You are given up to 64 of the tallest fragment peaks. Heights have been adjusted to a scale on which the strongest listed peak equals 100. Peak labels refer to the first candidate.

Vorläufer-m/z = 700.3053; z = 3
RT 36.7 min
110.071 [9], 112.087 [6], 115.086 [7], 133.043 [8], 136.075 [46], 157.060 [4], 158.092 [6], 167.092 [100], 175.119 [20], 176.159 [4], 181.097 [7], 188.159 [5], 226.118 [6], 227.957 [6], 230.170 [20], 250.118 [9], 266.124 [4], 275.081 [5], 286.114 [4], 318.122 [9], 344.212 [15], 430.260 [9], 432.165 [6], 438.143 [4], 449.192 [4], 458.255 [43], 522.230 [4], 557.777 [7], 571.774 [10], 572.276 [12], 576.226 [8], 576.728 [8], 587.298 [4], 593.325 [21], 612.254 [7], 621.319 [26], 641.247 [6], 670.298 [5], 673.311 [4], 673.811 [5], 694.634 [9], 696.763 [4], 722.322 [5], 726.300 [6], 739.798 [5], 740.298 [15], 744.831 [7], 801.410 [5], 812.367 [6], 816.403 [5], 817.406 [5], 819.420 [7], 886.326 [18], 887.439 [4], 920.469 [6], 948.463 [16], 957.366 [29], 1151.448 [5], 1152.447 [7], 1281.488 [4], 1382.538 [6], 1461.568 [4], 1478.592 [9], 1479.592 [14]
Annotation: 110.071 imm H, 112.087 imm R-NH3, 133.043 imm C(cam), 136.075 imm Y, 158.092 y1-NH3, 175.119 y1, 230.170 intact tag, 266.124 internal-H[+57.0215]A, 275.081 internal-C[+57.0215]N, 318.122 y2-NH3, 344.212 b1, 430.260 a2, 432.165 y3-NH3, 438.143 internal-C[+57.0215]NY, 449.192 y3, 458.255 b2, 522.230 internal-PTEH[+57.0215], 571.774 b7++, 572.276 b7++ isotope, 576.226 y8++, 576.728 y8++ isotope, 593.325 a3, 612.254 y4, 621.319 b3, 694.634 precursor-NH3+++, 726.300 y5, 739.798 y11++, 801.410 b5-H2O, 819.420 b5, 886.326 y6, 920.469 a6, 948.463 b6, 957.366 y7, 1151.448 y8, 1461.568 y11-NH3, 1478.592 y11, 1479.592 y11 isotope
Likeliest peptide: [+229.1629]-NNYPTEH[+57.0215]AC[+57.0215]NYNC[+57.0215]R
Confidence: very likely
Other possibilities: none close
Calculated monoisotopic mass: 2097.8948 Da
Precursor mass error: -0.3 ppm
Share of listed intensity explained: 64%
Bonds covered: 11 of 13
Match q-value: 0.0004
Protein: Papilin (Ppn, Q868Z9)
Taxon: Drosophila melanogaster
Measured neutral mass: 2097.894 Da
Residues whose order the peaks leave open: P4-T5, N12-C13

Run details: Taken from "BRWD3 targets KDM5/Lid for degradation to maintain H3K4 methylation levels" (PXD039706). Sample organism: Drosophila melanogaster. Conditions of this sample: material: embryos; time: 18-24 h after egg laying; extract: anti-HA immunoprecipitation; mixed conditions: BRWD3-HA IP and Oregon-R control IP, 3 replicates each. The proteins were cleaved with trypsin. Instrument: Orbitrap Fusion (fragmentation by HCD).